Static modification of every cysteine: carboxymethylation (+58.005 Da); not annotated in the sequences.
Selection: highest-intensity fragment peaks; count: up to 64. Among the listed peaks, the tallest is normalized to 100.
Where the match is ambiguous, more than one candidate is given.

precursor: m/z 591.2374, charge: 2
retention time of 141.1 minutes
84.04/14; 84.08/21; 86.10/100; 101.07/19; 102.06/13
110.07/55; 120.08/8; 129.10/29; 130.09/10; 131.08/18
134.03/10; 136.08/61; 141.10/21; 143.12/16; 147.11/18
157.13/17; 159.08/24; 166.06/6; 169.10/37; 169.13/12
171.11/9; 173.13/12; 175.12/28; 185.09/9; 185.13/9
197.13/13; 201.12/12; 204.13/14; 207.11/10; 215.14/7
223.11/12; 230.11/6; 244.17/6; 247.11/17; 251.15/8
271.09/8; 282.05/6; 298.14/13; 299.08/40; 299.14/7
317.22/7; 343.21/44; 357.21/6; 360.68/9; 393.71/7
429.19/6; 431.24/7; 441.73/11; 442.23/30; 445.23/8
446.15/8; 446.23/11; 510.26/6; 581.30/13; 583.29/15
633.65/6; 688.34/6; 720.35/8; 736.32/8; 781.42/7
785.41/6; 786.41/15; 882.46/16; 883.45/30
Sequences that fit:
1. CHFDYDPAR, probable, 90%
Modified residues: only the fixed ones
Precursor mass error: -0.4 ppm
Share of listed intensity explained: 26%
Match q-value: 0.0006
Measured neutral mass: 1180.460 Da
Identified fragments: imm(Y) at 136.08, imm(H) at 110.07, y_3+ at 343.21, b_2+ at 299.08, y_1+ at 175.12, a_1+ at 134.03, imm(F) at 120.08, a_2+ at 271.09, y_6+ at 736.32, b_3+ at 446.15

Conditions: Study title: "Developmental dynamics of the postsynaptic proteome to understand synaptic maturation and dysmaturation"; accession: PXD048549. The study's record names Callithrix jacchus and Mus musculus. Conditions of this sample: health: normal; time: adult; extract: postsynaptic density fraction. Cleaved with trypsin. MS2 spectra: HCD, acquired on Q Exactive HF-X.